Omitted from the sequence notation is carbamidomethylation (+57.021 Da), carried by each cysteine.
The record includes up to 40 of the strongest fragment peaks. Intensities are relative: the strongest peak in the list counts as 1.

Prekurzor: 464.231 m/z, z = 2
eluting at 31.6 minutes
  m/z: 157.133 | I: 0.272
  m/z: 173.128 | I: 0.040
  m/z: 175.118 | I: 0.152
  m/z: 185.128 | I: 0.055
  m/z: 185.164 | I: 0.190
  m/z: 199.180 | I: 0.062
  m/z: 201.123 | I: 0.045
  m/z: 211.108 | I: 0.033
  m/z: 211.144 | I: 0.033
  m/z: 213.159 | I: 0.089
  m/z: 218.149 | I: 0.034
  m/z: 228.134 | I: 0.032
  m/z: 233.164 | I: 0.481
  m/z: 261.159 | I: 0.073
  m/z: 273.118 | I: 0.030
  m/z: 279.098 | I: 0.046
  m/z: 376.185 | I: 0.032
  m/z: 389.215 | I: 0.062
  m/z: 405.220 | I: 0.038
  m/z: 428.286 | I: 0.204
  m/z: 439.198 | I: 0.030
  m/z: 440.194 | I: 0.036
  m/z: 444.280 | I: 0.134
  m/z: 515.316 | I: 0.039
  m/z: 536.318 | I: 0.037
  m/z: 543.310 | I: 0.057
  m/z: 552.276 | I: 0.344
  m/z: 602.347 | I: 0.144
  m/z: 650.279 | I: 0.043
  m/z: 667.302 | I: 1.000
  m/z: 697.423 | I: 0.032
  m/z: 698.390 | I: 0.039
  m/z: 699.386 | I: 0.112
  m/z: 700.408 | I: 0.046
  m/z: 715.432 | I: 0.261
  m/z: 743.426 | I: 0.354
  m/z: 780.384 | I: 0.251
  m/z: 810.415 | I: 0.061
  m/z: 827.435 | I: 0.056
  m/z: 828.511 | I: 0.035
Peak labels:
175.118: y1+
389.215: y3+
552.276: y4+
667.302: y5+
780.384: y6+
261.159: b2+
376.185: b3+
273.118: y2-NH3+
650.279: y5-NH3+
233.164: a2+
279.098: internal-DY
Suggested sequence: FLDYVDR
Reliability: secure
Also possible: none in contention
Share of listed intensity explained: 49% | Bonds covered: 5 of 6 | Neutral mass: 926.447 Da | Stretches of unproven order: V5-D6

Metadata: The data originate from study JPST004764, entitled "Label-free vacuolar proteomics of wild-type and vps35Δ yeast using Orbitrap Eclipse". Organism of origin: Saccharomyces cerevisiae. The study asks which proteins, especially retromer cargoes, accumulate in the vacuole when the retromer subunit Vps35 is missing. Vacuoles were isolated from wild-type and vps35 deletion budding yeast grown to stationary phase and compared by label-free proteomics. Experimental condition: strain: BY4741; material: isolated vacuoles; genotype: vps35 deletion; time: stationary phase. The digestion used trypsin. Run on Orbitrap Eclipse, fragmented with HCD.